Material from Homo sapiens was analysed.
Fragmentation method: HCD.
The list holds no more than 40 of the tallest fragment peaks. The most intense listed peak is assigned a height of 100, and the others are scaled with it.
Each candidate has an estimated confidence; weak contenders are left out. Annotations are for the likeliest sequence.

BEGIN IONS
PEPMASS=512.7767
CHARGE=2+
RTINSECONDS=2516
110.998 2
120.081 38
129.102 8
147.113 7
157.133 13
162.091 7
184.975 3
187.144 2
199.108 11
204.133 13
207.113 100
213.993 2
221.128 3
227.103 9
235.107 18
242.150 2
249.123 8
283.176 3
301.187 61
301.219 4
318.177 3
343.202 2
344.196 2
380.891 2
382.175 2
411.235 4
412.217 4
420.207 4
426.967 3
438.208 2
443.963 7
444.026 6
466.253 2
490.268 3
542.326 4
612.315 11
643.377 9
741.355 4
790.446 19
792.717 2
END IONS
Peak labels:
y1	147.11
y2	204.13
y3	301.19
y5	542.33
y6	643.38
y7	790.45
b2	235.11
b3	382.18
y1-H2O	129.10
y3-H2O	283.18
y4-H2O	411.24
y4-NH3	412.22
a2	207.11
internal FT-CO	221.13
internal LQ	242.15
internal FT	249.12
internal FTLQ	490.27
imm(F)	120.08
Sequences that fit:
1. SFFTLQPGK [0.99]
Modified residues: none | Monoisotopic mass: 1023.5389 Da | Mass error: -0.1 ppm | Cleavages seen: 6 of 8 | Taxon: Homo sapiens | Precursor neutral mass: 1023.539 Da | Order not fixed by the main ion series: S1-F2, L5-Q6